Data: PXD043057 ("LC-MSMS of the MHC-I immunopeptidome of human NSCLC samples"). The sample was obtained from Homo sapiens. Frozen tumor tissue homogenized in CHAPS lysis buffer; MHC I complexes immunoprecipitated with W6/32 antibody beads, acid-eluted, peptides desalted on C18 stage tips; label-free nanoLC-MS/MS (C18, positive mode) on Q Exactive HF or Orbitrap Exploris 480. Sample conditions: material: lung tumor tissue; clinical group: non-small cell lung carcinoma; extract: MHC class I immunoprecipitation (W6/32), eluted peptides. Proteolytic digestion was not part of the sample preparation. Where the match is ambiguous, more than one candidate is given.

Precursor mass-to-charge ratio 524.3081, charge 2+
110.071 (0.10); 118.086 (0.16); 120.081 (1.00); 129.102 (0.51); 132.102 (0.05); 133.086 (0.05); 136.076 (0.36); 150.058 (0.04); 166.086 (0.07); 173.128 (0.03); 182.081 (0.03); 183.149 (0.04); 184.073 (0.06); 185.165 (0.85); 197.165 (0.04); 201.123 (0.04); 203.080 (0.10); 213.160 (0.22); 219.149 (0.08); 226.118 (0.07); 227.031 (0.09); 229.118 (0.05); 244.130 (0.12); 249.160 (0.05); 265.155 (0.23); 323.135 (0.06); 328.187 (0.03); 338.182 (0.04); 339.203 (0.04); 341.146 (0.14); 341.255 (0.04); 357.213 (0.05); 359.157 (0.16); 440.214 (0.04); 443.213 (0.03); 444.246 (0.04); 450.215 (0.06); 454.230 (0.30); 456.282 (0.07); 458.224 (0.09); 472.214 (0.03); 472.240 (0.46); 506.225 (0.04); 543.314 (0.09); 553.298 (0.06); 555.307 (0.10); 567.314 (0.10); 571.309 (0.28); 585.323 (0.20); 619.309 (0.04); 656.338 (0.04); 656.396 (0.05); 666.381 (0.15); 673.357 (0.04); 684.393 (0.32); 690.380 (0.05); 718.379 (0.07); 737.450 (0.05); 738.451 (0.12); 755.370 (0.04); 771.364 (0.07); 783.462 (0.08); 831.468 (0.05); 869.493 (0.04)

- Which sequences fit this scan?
  VLDDKLVFV
Estimated probability: 99%

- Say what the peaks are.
  118.086 -> y1, 265.155 -> y2, 213.160 -> b2, 328.187 -> b3, 443.213 -> b4, 571.309 -> b5, 684.393 -> b6, 783.462 -> b7, 553.298 -> b5-18, 666.381 -> b6-18, 185.165 -> a2, 543.314 -> a5, 656.396 -> a6, 201.123 -> int. LD-28, 229.118 -> int. LD, 244.130 -> int. DK, 341.255 -> int. KLV, 357.213 -> int. DKL, 359.157 -> int. DDK, 456.282 -> int. DKLV, 472.240 -> int. LDDK, 120.081 -> imm F

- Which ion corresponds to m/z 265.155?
  mz=265.155; ion=y2; description=the last 2 residues (FV), charge 1+

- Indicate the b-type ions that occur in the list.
  b2, b3, b4, b5, b6 and b7.

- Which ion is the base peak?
  The peak at m/z 120.081 is the ion imm F, which here means the immonium ion of phenylalanine.